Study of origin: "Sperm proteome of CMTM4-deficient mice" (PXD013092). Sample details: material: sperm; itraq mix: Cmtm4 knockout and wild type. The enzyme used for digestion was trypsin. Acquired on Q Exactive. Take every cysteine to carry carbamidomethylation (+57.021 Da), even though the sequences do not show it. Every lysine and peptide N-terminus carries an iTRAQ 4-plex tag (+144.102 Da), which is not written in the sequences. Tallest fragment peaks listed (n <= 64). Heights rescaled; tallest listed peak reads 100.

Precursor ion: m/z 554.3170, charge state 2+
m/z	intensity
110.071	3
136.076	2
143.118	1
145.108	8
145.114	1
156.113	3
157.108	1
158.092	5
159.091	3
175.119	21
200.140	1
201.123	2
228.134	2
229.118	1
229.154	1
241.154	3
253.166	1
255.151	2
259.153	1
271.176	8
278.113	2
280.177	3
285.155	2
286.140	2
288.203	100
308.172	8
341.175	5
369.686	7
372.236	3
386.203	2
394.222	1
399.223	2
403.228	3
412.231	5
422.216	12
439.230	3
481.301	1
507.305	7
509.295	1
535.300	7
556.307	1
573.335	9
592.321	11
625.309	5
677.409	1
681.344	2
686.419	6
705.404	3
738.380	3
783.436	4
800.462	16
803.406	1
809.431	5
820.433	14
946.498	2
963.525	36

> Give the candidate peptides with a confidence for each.
YNLGLDLR, confident

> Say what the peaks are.
136.076 (Y immonium), 145.108 (cleaved tag), 157.108 (y(1)-H2O), 158.092 (y(1)-NH3), 175.119 (y(1)), 200.140 (internal NL-CO), 201.123 (internal LD-CO), 228.134 (internal NL), 229.118 (internal LD), 271.176 (y(2)-NH3), 280.177 (a(1)), 285.155 (internal NLG), 286.140 (internal GLD), 288.203 (y(2)), 308.172 (b(1)), 386.203 (y(3)-NH3), 394.222 (a(2)), 399.223 (internal LGLD), 403.228 (y(3)), 422.216 (b(2)), 507.305 (a(3)), 535.300 (b(3)), 556.307 (y(5)-NH3), 573.335 (y(5)), 592.321 (b(4)), 677.409 (a(5)), 686.419 (y(6)), 705.404 (b(5)), 783.436 (y(7)-NH3), 800.462 (y(7)), 803.406 (b(6)-NH3), 820.433 (b(6))

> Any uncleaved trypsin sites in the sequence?
No, none.

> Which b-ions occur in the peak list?
b1, b2, b3, b4, b5 and b6.

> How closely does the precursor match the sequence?
Error -1.0 ppm vs. calculated m/z 554.3176.